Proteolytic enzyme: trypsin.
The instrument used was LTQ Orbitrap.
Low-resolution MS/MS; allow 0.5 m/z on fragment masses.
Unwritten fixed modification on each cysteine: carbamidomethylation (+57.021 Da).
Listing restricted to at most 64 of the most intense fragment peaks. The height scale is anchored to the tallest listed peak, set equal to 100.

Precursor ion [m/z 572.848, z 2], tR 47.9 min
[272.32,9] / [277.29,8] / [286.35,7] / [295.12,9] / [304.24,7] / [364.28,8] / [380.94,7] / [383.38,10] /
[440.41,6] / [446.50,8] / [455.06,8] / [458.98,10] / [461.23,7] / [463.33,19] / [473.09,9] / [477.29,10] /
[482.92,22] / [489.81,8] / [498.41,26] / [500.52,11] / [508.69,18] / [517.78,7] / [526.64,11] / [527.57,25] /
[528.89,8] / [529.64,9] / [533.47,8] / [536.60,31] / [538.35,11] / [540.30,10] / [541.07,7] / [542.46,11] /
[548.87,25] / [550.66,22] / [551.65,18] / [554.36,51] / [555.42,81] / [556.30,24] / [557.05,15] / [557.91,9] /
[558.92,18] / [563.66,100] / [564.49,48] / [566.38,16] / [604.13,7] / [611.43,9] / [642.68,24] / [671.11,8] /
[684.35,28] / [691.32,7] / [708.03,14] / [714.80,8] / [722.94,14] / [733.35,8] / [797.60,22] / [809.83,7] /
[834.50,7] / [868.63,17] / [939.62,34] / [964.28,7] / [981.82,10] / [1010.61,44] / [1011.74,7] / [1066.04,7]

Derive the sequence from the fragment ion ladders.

For precursor m/z 572.848 and charge 2+: neutral mass 1143.681 Da.

y series read C-terminus first; origin at water plus a proton (19.018):
y2 295.12: +276.10 = a gap (could be E + F, or E + M(+15.99), or L/I + Y, in either order)
y4 555.42: +260.30 = a gap (could be E + M, or F + L/I, or L/I + M(+15.99), or P + Y, in either order)
y5 684.35: +128.93 = E
y6 797.60: +113.25 = L/I
y7 868.63: +71.03 = A
y8 939.62: +70.99 = A
y9 1010.61: +70.99 = A
MH+ - last y ion: 134.08 = a gap of unknown composition

These steps get as far as [134.08]AAALE[260.30][276.10], leaving the gaps open. Mass does not tell L from I, so L stands for either.

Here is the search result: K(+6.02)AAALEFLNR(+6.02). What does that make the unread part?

- K(+6.02): calculated 134.115, observed 134.08
- FL: calculated 260.152, observed 260.30
- NR(+6.02): calculated 276.164, observed 276.10
Total: 1143.680 Da calculated, 1143.681 Da from the precursor.

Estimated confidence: confident, 99%
Matched peaks: 295.12 [y2]; 538.35 [y4-NH3]; 555.42 [y4]; 556.30 [y4 isotope]; 563.66 [prec-H2O++]; 684.35 [y5]; 797.60 [y6]; 868.63 [y7]; 939.62 [y8]; 1010.61 [y9]; 1011.74 [y9 isotope]